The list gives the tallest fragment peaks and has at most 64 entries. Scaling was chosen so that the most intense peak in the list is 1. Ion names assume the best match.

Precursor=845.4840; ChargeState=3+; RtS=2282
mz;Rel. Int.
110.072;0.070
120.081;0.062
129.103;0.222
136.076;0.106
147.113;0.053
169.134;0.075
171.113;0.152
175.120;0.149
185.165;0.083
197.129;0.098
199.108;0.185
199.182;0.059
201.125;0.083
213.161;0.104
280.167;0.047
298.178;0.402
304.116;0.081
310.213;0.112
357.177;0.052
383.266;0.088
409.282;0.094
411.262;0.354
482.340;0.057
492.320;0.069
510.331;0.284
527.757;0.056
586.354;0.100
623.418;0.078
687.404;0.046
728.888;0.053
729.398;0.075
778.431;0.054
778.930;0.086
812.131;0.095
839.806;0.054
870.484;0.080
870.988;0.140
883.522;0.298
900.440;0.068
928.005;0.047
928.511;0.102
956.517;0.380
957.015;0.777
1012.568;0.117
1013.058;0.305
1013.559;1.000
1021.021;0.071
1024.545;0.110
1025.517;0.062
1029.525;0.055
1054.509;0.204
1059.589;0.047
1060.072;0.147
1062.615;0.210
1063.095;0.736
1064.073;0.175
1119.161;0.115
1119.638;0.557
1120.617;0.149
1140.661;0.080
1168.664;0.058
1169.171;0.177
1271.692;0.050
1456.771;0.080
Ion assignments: 171.113: a_2; 175.120: y_1; 199.108: b_2; 280.167: b_3-H2O; 298.178: b_3; 310.213: int PVL; 357.177: int LGDA; 383.266: a_4; 409.282: int PVLV; 411.262: b_4; 482.340: a_5; 492.320: b_5-H2O; 510.331: b_5; 586.354: y_4; 623.418: b_6; 687.404: y_5; 728.888: y_12^2; 778.431: y_13^2; 778.930: y_13^2 iso1; 839.806: precursor-NH3^3; 870.484: y_15^2; 870.988: y_15^2 iso1; 883.522: y_7; 928.005: y_16^2; 928.511: y_16^2 iso1; 956.517: y_17^2; 957.015: y_17^2 iso1; 1012.568: y_8; 1013.058: y_18^2; 1140.661: y_9; 1168.664: y_21^2; 1271.692: y_10; 1456.771: y_12
Peptide call: TPVLVLGDAIVGQMKEPVTPWKR, almost certain, 99%
PTMs: none
Calculated monoisotopic mass: 2533.4091 Da
Precursor mass error: +8.3 ppm
Explained intensity: 49%
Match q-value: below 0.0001
From protein: Pyruvate flavodoxin/ferredoxin oxidoreductase, thiamine diP-binding domain protein (DVU_3349, Q725S5)
Protein's organism: Nitratidesulfovibrio vulgaris
Measured neutral mass: 2533.430 Da
Residues the ladder does not order: T1-P2, A9-I10, G12-Q13, P17-V18, P20-K22

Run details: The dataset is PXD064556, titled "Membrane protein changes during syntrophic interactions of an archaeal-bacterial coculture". Species in the dataset: Nitratidesulfovibrio vulgaris str. Hildenborough and Methanococcus maripaludis S2. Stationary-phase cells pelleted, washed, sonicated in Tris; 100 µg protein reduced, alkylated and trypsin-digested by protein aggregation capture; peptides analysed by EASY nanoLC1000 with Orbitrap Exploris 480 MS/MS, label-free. Experimental condition: material: whole cells; medium: CCMA medium, anaerobic, 37 °C; time: stationary phase. Digested with trypsin. Instrument: Orbitrap Exploris 480, HCD.